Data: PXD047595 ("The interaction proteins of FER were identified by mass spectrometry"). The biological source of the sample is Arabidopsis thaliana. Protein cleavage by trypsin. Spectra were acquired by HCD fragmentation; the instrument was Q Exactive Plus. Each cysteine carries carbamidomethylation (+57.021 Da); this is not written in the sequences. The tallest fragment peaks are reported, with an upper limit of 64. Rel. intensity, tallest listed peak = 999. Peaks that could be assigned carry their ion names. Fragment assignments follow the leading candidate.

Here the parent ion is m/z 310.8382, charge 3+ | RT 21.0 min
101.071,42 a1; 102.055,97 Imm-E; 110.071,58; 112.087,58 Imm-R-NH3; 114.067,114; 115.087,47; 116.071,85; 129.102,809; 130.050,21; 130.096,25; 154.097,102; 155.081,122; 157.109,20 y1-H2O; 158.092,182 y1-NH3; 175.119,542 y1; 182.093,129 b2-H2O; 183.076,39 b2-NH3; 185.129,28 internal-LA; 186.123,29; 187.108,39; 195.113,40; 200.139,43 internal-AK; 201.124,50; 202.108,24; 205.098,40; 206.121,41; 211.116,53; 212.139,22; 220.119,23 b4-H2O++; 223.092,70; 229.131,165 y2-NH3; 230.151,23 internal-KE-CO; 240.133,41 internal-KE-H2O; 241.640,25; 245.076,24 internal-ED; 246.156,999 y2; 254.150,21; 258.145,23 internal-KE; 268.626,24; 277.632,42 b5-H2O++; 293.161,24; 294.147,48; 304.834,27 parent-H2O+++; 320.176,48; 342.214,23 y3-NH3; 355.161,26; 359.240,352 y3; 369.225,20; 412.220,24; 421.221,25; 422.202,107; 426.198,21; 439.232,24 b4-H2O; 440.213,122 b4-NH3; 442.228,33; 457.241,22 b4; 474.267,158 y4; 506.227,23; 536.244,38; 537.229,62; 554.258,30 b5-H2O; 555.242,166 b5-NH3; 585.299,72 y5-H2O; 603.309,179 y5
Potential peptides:
#1 QAKEDLAR (prob. 0.99)
PTMs: none | Molecular formula: C38H67N13O14 | Intensity explained: 61% | Backbone bonds with an ion: 5 of 7 | Order not shown by the fragments: Q1-K3